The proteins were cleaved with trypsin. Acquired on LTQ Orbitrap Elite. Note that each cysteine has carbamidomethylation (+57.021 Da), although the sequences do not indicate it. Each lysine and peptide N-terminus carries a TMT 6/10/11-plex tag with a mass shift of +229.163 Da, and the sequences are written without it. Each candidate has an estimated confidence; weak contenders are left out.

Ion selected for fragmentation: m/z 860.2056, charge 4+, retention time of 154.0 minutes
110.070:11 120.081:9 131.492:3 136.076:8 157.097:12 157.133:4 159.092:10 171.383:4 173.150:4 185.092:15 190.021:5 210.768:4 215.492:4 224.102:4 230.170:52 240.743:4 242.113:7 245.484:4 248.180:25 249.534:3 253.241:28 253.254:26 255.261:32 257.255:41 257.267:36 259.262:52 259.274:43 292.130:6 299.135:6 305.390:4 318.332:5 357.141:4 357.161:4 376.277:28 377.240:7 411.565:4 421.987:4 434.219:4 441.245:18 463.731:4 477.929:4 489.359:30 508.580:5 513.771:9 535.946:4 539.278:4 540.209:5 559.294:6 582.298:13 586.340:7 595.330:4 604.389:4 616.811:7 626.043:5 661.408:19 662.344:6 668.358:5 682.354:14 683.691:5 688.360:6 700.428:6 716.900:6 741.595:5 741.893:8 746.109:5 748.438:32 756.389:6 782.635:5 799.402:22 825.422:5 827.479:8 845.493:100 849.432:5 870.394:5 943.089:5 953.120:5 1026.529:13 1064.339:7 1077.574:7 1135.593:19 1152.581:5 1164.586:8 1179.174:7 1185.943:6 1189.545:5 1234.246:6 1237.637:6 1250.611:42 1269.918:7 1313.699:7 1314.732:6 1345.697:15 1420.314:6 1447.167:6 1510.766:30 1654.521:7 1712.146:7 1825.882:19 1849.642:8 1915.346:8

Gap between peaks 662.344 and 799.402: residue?
The step is 137.058; histidine (H) has residue mass 137.059 and matches it.

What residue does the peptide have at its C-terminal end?
Lysine [K].

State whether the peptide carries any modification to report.
No modifications to list.

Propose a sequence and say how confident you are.
FNGGGHLNHSIFWEVLSPSGGGLPSGDLK
Probability: 99%

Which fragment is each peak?
Imm-H at 110.07 | Imm-F at 120.08 | Imm-W at 159.09 | internal-PSG-H2O at 224.10 | cleaved tag at 230.17 | internal-PSG at 242.11 | internal-PSGG at 299.14 | internal-PSGD at 357.14 | y1 at 376.28 | b1 at 377.24 | y2 at 489.36 | b8++ at 513.77 | b9++ at 582.30 | y3 at 604.39 | b10-H2O++ at 616.81 | y4 at 661.41 | b5 at 662.34 | b11++ at 682.35 | y5 at 748.44 | b6 at 799.40 | y6-H2O at 827.48 | y6 at 845.49 | b8 at 1026.53 | b10 at 1250.61 | b24++ at 1345.70 | b12 at 1510.77 | b14 at 1825.88

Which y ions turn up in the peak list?
y1, y2, y3, y4, y5 and y6.

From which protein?
Superoxide dismutase (MGAL_10B019667, A0A8B6BVT6), residues 94 to 122 (not unique: other genes encoding it, 1).

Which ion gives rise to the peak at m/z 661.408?
At m/z 661.408: y4, corresponding to the last 4 residues (GDLK), charge 1+.

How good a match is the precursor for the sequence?
Against the calculated m/z of 860.2056, the error is 0.0 ppm.